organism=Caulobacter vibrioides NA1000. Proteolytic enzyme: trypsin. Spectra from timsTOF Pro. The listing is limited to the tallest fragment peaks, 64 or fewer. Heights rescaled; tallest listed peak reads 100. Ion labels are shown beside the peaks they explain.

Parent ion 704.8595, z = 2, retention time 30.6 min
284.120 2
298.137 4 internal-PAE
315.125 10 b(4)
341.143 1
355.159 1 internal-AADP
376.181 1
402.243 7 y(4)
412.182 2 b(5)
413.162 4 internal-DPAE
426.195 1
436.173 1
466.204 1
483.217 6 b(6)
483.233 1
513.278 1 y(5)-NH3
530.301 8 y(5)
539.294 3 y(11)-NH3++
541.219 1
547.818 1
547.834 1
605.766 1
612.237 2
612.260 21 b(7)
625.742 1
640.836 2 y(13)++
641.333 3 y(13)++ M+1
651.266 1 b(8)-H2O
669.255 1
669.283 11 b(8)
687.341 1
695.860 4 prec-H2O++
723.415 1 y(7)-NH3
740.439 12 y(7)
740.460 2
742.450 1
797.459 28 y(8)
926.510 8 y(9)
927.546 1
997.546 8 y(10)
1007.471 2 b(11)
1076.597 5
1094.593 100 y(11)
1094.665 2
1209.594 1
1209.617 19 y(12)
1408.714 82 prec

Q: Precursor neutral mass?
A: That works out to 1407.704 Da: (m/z − 1.00728) × 2.

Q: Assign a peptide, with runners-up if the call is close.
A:
  GAADPAEGPLQGLGR, 0.99

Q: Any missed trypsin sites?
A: No missed cleavages.

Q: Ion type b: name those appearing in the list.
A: b4, b5, b6, b7, b8 and b11.